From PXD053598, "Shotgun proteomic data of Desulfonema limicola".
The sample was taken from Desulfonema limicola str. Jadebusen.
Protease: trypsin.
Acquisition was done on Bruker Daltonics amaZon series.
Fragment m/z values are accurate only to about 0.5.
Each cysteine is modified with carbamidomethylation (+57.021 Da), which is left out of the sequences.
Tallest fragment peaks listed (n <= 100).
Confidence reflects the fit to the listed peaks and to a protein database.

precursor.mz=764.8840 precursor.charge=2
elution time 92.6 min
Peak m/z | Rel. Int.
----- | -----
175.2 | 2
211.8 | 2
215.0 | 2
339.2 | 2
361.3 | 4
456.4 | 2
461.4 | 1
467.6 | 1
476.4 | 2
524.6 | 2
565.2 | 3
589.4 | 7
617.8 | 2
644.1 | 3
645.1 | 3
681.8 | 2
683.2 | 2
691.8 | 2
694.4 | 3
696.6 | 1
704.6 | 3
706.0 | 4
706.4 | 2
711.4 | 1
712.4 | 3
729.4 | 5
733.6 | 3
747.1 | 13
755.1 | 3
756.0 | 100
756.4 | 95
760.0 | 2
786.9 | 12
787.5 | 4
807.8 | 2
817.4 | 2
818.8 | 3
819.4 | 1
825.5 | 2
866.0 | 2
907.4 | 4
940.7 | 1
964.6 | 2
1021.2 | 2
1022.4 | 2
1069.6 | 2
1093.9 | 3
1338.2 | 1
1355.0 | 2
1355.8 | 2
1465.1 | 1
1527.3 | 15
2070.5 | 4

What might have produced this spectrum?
{"ELNHAFLDLDADR": "very strong"}

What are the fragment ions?
175.2 = y1; 361.3 = y3; 589.4 = y5; 644.1 = y11^2+; 694.4 = b6-18; 704.6 = y6; 712.4 = b6; 756.0 = prec-18^2+; 817.4 = y7; 825.5 = b7; 964.6 = y8

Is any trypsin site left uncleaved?
None.

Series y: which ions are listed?
y1, y3, y5, y6, y7, y8 and y11.